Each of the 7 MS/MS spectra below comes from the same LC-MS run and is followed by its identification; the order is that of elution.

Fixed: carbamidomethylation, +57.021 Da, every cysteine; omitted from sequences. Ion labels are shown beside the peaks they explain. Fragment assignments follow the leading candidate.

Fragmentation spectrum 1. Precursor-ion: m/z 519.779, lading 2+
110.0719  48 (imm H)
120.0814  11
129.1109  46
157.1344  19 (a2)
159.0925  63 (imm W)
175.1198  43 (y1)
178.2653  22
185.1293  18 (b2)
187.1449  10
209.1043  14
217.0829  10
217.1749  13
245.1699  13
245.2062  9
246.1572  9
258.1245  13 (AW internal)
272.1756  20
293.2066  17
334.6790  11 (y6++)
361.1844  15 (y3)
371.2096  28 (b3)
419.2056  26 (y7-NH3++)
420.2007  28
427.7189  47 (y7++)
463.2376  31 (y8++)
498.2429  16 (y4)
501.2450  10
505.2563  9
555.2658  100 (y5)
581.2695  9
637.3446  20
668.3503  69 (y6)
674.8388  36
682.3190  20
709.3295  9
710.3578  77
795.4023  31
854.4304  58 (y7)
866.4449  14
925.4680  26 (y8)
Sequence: IAWLGHGER
Estimated confidence: 0.99
Lower-ranked matches: none close
Protein's organism: Rhizobium etli

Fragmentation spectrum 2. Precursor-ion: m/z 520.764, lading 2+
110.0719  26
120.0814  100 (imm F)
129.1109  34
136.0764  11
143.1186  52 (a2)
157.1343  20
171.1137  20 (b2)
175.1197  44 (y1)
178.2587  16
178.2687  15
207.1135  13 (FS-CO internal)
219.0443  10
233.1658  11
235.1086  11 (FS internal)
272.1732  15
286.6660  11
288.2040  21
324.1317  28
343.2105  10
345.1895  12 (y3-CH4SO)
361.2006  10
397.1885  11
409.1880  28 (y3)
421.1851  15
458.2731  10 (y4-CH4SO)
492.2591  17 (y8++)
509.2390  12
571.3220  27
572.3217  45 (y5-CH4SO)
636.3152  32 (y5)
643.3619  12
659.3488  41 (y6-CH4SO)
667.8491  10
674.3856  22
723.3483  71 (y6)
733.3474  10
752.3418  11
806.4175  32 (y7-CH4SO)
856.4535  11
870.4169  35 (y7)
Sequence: GLFSNLSM[Oxidation]R
Estimated confidence: 0.99
Lower-ranked matches: none close
Protein's organism: Rhizobium etli

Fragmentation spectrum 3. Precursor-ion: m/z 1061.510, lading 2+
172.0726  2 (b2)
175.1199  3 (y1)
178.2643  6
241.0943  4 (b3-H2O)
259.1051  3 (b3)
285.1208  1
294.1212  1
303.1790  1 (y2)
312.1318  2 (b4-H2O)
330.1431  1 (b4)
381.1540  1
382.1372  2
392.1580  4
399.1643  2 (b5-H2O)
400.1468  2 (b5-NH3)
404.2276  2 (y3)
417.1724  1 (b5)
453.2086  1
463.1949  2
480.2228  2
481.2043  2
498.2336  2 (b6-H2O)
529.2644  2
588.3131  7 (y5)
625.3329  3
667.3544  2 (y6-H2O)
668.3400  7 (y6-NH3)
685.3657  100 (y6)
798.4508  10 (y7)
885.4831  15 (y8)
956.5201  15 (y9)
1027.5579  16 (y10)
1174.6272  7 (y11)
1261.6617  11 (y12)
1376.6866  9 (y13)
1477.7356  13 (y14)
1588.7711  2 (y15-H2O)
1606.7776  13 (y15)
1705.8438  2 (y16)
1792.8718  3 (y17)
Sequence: GNSASVETDSFAASLPPSTQR
Estimated confidence: 0.99
Lower-ranked matches: none close
Protein's organism: Rhizobium etli

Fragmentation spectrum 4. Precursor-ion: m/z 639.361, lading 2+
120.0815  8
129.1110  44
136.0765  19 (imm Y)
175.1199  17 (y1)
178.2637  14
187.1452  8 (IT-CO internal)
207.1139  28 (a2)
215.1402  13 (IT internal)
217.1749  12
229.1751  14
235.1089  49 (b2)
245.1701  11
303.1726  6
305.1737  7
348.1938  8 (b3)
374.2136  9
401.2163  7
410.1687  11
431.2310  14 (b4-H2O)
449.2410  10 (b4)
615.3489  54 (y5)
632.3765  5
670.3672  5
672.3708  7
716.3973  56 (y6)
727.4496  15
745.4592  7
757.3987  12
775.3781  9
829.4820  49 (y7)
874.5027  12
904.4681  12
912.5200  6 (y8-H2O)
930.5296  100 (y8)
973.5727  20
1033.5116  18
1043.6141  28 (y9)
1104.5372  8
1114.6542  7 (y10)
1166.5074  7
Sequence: YAITLTPEITR
Estimated confidence: 0.99
Lower-ranked matches: none close
Protein's organism: Rhizobium etli

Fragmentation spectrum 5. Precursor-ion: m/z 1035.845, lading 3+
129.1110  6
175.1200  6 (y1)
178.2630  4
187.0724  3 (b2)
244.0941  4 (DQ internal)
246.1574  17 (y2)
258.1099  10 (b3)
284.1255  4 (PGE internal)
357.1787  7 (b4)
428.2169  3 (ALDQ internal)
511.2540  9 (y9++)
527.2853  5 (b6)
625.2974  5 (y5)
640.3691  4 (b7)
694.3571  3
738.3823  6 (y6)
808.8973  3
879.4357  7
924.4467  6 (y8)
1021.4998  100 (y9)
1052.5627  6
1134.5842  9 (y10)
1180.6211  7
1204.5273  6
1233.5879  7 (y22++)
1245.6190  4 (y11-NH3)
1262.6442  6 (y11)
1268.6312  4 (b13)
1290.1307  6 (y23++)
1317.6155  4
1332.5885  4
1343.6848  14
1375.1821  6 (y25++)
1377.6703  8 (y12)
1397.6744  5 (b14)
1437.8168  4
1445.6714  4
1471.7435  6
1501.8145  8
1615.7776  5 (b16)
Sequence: ADAVGLLGDDRGQEFALDQLPGEITYDAR
Estimated confidence: 0.99
Lower-ranked matches: none close
Protein's organism: Rhizobium etli

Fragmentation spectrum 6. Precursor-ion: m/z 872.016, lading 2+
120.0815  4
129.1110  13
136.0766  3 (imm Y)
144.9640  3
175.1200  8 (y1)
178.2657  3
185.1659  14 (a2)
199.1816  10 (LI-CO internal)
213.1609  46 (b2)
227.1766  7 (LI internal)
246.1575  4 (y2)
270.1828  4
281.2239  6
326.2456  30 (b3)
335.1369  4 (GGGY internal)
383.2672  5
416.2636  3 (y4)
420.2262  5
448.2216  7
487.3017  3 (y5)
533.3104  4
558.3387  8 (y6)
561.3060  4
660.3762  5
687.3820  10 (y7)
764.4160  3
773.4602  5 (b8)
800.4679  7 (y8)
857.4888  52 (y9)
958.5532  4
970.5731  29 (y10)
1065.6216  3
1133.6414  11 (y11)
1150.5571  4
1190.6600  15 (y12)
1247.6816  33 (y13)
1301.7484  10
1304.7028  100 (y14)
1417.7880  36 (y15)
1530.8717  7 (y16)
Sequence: VLIIGGGYIGLEAAAVAR
Estimated confidence: 0.99
Lower-ranked matches: none close
Protein's organism: Rhizobium etli

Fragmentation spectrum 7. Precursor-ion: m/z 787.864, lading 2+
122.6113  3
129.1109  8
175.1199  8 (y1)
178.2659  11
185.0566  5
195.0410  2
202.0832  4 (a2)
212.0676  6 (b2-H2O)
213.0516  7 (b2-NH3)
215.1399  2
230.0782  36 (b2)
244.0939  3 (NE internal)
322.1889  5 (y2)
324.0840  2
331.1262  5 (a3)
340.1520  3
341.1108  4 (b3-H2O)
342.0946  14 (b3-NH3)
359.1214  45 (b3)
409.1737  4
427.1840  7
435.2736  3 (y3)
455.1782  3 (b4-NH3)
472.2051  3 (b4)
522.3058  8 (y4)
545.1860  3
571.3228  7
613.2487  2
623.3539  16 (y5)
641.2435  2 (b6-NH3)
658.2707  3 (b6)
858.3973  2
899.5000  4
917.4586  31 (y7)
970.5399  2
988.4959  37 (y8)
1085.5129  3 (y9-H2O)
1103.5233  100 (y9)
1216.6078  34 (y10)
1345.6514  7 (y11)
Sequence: DNEIDAMYTSLFR
Estimated confidence: 0.99
Lower-ranked matches: none close
Protein's organism: Rhizobium etli

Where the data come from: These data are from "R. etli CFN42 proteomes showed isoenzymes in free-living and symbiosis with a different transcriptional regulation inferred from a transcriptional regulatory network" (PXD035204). Sample species: Rhizobium etli CFN 42. Protease used: trypsin. Acquisition: HCD on LTQ.